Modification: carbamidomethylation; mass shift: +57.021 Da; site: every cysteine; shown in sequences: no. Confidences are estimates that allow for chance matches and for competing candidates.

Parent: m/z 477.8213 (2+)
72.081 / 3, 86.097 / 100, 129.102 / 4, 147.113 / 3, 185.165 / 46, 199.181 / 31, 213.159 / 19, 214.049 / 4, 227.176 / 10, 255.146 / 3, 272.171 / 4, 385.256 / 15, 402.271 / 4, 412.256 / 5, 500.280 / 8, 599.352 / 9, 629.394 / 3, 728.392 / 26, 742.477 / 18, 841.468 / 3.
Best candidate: IVLVQALAK (99%)
Modified residues: none
Molecular formula: C45H83N11O11
Calculated monoisotopic mass: 953.6274 Da
Error: +0.7 ppm
Cleavages seen: 4 of 8
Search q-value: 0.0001
Order not shown by the fragments: I1-V2, V4-Q5, A6-A8
Assignments: 86.097: imm L/I | 185.165: a2 | 213.159: b2 | 742.477: y7 | 412.256: internal LVQA | 402.271: y4 | 129.102: y1-H2O | 72.081: imm V | 629.394: y6 | 147.113: y1
Looks chimeric with: IIEVDLPR/2 at m/z 477.78, with 227.176: b2 | 272.171: y2 | 385.256: y3 | 500.280: y4 | 599.352: y5 | 728.392: y6

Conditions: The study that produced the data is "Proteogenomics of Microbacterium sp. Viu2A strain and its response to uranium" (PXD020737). Species sampled: Microbacterium sp. Proteins were subjected to digestion with trypsin. The experiment used Q Exactive HF as its mass spectrometer.